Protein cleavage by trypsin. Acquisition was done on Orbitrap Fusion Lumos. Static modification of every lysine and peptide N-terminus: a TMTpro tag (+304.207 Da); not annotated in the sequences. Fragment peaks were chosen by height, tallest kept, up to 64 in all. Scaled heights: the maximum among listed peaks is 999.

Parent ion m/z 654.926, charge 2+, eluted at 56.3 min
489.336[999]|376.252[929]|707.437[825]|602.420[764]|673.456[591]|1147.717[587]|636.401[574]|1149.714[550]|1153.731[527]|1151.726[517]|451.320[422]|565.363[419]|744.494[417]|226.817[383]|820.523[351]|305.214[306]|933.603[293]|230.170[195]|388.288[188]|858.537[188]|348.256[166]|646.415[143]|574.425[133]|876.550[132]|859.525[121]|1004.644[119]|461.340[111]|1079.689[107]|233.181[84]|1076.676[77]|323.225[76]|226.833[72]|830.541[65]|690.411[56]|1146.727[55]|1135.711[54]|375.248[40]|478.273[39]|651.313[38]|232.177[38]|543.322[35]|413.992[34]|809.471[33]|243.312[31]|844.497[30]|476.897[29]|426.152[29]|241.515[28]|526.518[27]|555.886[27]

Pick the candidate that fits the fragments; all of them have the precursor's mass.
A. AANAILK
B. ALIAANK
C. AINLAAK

B

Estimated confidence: 99%
Assigned peaks: 305.214 intact tag; 348.256 a1; 376.252 b1; 451.320 y1; 461.340 a2; 489.336 b2; 565.363 y2; 574.425 a3; 602.420 b3; 636.401 y3; 646.415 p-NH3 2+; 673.456 b4; 690.411 y4-NH3; 707.437 y4; 744.494 b5; 820.523 y5; 830.541 a6; 858.537 b6; 933.603 y6